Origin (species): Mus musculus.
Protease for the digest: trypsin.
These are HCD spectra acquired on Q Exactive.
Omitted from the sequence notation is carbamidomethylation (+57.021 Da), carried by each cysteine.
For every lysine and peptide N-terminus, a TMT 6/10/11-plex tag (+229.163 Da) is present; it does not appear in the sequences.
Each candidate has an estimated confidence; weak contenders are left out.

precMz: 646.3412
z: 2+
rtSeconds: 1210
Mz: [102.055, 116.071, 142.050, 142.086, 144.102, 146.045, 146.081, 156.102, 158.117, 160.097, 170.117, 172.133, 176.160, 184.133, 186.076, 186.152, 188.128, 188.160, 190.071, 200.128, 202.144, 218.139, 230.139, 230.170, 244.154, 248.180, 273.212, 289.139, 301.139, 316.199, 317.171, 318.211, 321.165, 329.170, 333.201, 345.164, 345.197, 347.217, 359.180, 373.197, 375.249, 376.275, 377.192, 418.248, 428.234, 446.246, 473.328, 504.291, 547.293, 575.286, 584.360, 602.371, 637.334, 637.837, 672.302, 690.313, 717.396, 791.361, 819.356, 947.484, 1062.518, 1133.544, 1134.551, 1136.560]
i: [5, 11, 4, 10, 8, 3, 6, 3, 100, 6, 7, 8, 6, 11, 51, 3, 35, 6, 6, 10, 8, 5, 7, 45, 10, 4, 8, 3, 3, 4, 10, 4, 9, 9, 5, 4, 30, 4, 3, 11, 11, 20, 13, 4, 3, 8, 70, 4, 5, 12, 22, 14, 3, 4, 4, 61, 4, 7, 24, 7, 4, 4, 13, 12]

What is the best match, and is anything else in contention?
DTEDEPK (99%)

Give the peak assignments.
ion	m/z
Imm-E	102.055
whole tag	230.170
b1	345.197
y1	376.275
a2	418.248
b2-H2O	428.234
b2	446.246
y2	473.328
a3	547.293
b3	575.286
y3-H2O	584.360
y3	602.371
parent-H2O^2+	637.334
parent-H2O^2+ isotope	637.837
b4-H2O	672.302
b4	690.313
y4	717.396
a5	791.361
b5	819.356
y6	947.484

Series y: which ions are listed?
y1, y2, y3, y4 and y6.

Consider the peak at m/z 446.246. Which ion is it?
Assignment for m/z 446.246: b2, i.e. the first 2 residues (DT), charge 1+.

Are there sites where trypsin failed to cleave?
The peptide contains none.